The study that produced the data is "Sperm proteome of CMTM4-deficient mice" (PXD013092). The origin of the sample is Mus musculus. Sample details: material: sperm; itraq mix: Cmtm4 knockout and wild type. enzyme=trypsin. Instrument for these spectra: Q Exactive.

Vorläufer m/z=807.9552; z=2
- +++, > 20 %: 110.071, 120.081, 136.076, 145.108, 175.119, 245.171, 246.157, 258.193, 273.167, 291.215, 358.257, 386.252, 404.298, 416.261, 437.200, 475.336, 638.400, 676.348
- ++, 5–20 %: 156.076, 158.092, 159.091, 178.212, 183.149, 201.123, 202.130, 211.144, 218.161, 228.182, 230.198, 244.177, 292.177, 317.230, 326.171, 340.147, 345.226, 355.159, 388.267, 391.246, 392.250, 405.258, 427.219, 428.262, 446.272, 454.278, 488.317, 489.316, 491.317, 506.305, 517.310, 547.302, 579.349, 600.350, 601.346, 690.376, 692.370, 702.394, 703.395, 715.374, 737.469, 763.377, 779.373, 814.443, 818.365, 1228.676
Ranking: {"(+144.10)-TVTAM(+15.99)DVVYALK(+144.10)": 0.99}
Molecular formula: C67[13C]6H123N15[15N]2O21S | Calculated monoisotopic mass: 1613.8942 Da | Mass error: +1.0 ppm | Share of listed intensity explained: 38% | Cleavages seen: 10 of 11 | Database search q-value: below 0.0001 | Precursor neutral mass: 1613.896 Da | Order taken from the database: M5-D6
Peak assignments: 136.076 Y immonium; 145.108 whole tag; 218.161 a1; 246.157 b1; 291.215 y1; 317.230 a2; 345.226 b2; 404.298 y2; 428.262 b3-H2O; 446.272 b3; 475.336 y3; 489.316 a4; 517.310 b4; 600.350 b5-CH4SO; 638.400 y4; 715.374 b6-CH4SO; 737.469 y5; 779.373 b6; 814.443 b7-CH4SO